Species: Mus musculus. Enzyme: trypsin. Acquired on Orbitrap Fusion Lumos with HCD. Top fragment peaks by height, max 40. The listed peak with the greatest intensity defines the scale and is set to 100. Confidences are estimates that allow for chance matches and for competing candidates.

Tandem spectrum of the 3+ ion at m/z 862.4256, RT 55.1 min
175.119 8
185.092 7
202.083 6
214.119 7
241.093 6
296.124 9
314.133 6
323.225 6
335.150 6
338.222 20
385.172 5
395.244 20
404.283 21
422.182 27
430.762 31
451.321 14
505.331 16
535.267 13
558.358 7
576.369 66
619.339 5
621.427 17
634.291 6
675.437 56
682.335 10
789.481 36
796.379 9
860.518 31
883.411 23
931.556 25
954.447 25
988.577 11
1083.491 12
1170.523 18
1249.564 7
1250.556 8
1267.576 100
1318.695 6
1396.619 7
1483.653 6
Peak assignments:
175.119  y1
335.150  y2
422.182  y3
535.267  y4
682.335  y5
796.379  y6
883.411  y7
954.447  y8
1083.491  y9
1170.523  y10
1267.576  y11
634.291  y11 2+
1396.619  y12
1483.653  y13
404.283  b1
505.331  b2
576.369  b3
675.437  b4
789.481  b5
860.518  b6
931.556  b7
988.577  b8
1318.695  b11
1249.564  y11-H2O
1250.556  y11-NH3
558.358  b3-H2O
185.092  internal-PS
202.083  internal-NS
214.119  internal-VN
296.124  internal-SEP-H2O
314.133  internal-SEP
385.172  internal-PSEA
ID: (+304.21)-VTAVNAAGNSEPSEASNFISC(+57.02)R
Chance of being right: 99%
Formula: C101[13C]7H174N30[15N]2O39S
Theoretical neutral mass: 2584.2512 Da
Precursor mass error: +1.4 ppm
Explained intensity: 83%
Bond coverage: 21 of 21
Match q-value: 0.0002
Organism: Mus musculus
Observed mass: 2584.255 Da
Order taken from the database: none